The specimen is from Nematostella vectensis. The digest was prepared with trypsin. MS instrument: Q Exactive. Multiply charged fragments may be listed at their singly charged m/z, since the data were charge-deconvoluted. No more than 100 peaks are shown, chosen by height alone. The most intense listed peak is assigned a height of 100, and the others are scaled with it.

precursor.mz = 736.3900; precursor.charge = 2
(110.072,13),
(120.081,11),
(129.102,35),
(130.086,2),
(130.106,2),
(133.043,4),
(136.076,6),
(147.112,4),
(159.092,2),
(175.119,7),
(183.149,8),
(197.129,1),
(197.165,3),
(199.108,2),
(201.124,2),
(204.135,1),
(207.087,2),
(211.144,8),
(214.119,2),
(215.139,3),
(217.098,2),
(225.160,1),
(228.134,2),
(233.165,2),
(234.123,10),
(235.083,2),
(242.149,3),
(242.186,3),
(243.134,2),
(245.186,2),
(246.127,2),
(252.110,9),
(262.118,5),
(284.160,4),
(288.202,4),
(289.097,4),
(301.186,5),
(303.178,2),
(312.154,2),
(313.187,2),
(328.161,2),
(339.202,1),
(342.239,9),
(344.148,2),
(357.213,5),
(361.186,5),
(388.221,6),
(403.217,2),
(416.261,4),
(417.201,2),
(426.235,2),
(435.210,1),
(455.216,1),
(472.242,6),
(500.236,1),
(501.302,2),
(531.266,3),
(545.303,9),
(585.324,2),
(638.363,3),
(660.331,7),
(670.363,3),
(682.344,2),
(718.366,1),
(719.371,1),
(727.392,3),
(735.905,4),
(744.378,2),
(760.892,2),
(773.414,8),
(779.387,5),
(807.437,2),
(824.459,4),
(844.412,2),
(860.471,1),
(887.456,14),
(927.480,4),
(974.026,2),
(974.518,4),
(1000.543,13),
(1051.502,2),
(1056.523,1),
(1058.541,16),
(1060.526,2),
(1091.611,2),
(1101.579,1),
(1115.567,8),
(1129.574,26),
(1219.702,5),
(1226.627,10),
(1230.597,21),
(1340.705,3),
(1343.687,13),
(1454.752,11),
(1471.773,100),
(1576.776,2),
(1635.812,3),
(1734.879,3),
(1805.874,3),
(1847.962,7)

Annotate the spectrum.
175.12 = y1; 303.18 = y2; 416.26 = y3; 545.30 = y4; 660.33 = y5; 773.41 = y6; 887.46 = y7; 1000.54 = y8; 1115.57 = y9; 1230.60 = y10; 1343.69 = y11; 242.19 = b2; 357.21 = b3; 472.24 = b4; 585.32 = b5; 927.48 = b8; 1056.52 = b9; 225.16 = b2-NH3; 339.20 = b3-H2O; 455.22 = b4-NH3; 682.34 = b6-NH3; 727.39 = p-H2O^2+; 1471.77 = p; 344.15 = int. LDD

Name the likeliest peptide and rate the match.
KLDDLNLDEIQR
Reliability: high
Lower-ranked matches: -

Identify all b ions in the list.
b2, b3, b4, b5, b8 and b9.

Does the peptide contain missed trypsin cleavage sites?
1 in total, after K1.

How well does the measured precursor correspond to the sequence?
Referenced to the computed m/z of 736.3912, the error is -1.6 ppm.